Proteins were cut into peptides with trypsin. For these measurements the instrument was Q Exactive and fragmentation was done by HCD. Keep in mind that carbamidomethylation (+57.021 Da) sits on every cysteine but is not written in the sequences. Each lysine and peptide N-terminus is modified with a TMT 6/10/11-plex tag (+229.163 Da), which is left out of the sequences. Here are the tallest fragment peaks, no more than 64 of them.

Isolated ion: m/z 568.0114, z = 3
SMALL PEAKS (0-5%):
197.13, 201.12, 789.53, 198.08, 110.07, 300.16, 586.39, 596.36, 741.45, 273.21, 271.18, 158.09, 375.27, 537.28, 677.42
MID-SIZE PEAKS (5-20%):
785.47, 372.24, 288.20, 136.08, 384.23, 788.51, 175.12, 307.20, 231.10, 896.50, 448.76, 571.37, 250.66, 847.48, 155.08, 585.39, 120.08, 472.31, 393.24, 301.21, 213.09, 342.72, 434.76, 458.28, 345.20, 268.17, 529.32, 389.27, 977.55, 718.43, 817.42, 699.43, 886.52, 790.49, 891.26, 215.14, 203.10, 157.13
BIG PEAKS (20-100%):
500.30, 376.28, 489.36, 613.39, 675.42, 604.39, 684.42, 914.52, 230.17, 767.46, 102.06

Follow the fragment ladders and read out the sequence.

In neutral form, the 3+ precursor at m/z 568.0114 has a mass of 1701.012 Da.

Take water plus a proton (19.018) as the start and read the y series from the C-terminus:
y1 376.28: +357.26 = K(+229.16)
y2 489.36: +113.08 = L/I
y3 604.39: +115.03 = D
y4 675.42: +71.03 = A
y5 788.51: +113.09 = L/I
Spacing between the final y ion and MH+: 913.51 = an unassigned stretch

From the N-terminus, the b series, with one proton (1.007) as its origin:
b1 301.21: +300.20 = A with the terminal +229.16
b2 372.24: +71.03 = A
b3 500.30: +128.06 = Q
b4 613.39: +113.09 = L/I
b5 684.42: +71.03 = A
b6 785.47: +101.05 = T
b7 914.52: +129.05 = E

The match is the peptide AAQLATEIADIK. Its calculated mass is 1701.008 Da. The steps do not tell L from I, so the letters chosen there are not shown by the ladders.

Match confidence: 0.99
Assignments: 376.28 (y1); 489.36 (y2); 604.39 (y3); 675.42 (y4); 788.51 (y5); 301.21 (b1); 372.24 (b2); 500.30 (b3); 613.39 (b4); 684.42 (b5); 785.47 (b6); 914.52 (b7); 596.36 (b4-NH3); 767.46 (b6-H2O); 896.50 (b7-H2O); 273.21 (a1); 472.31 (a3); 585.39 (a4); 886.52 (a7); 203.10 (TE-CO internal); 213.09 (TE-H2O internal); 231.10 (TE internal); 300.16 (IAD internal); 102.06 (E immonium); 230.17 (whole tag)